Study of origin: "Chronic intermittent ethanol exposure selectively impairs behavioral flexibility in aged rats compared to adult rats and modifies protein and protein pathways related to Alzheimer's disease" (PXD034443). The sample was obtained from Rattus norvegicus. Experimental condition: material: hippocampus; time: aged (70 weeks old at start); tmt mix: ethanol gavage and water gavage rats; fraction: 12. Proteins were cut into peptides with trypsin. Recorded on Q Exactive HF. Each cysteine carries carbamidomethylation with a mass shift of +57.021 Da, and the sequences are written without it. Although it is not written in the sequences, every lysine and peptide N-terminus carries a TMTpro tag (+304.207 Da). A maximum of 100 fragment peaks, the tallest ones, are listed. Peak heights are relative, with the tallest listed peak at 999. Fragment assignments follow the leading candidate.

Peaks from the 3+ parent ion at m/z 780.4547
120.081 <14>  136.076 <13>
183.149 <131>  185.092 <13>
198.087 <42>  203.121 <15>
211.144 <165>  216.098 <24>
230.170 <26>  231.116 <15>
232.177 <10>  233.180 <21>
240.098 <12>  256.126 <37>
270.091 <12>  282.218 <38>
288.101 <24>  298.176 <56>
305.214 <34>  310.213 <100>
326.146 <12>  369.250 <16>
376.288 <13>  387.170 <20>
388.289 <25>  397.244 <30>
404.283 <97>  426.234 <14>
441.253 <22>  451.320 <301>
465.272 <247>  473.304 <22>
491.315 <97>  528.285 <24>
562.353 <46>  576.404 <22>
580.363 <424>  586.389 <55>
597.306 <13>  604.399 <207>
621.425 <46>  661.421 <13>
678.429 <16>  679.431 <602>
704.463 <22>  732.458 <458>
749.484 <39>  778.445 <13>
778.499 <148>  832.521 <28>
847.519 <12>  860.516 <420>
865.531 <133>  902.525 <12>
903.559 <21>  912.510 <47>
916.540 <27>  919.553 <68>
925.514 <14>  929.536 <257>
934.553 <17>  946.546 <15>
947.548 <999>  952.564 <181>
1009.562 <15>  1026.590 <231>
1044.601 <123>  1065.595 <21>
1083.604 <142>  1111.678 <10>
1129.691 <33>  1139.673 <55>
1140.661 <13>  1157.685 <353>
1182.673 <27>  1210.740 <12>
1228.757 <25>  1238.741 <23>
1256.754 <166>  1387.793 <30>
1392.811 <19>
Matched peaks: 451.32 = y1; 580.36 = y2; 679.43 = y3; 778.50 = y4; 865.53 = y5; 952.56 = y6; 1083.60 = y7; 1182.67 = y8; 1392.81 = y10; 404.28 = b1; 491.32 = b2; 604.40 = b3; 732.46 = b4; 860.52 = b5; 947.55 = b6; 1044.60 = b7; 1157.69 = b8; 1256.75 = b9; 1387.79 = b10; 562.35 = y2-H2O; 661.42 = y3-H2O; 847.52 = y5-H2O; 934.55 = y6-H2O; 1065.60 = y7-H2O; 473.30 = b2-H2O; 586.39 = b3-H2O; 929.54 = b6-H2O; 1026.59 = b7-H2O; 1139.67 = b8-H2O; 1140.66 = b8-NH3; 1238.74 = b9-H2O; 376.29 = a1; 576.40 = a3; 704.46 = a4; 832.52 = a5; 919.55 = a6; 1129.69 = a8; 1228.76 = a9; 183.15 = internal PL-CO; 185.09 = internal SP; 198.09 = internal QS-H2O; 203.12 = internal VM-CO; 211.14 = internal PL; 216.10 = internal QS; 231.12 = internal VM; 298.18 = internal SPL; 310.21 = internal PLV; 397.24 = internal SPLV; 426.23 = internal QSPL; 441.25 = internal PLVM; 528.29 = internal PLVMS; 305.21 = intact tag
Best candidate: VSLQQSPLVMSSVVEK - 99%
PTMs: only the fixed ones; Formula: C91[13C]14H181N21[15N]4O31S; Calculated monoisotopic mass: 2338.3427 Da; Bond coverage: 15 of 15; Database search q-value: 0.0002; Protein: Protein piccolo (Pclo, Q9JKS6); Position in protein: 4576-4591; Precursor neutral mass: 2338.342 Da; Residues whose order the peaks leave open: none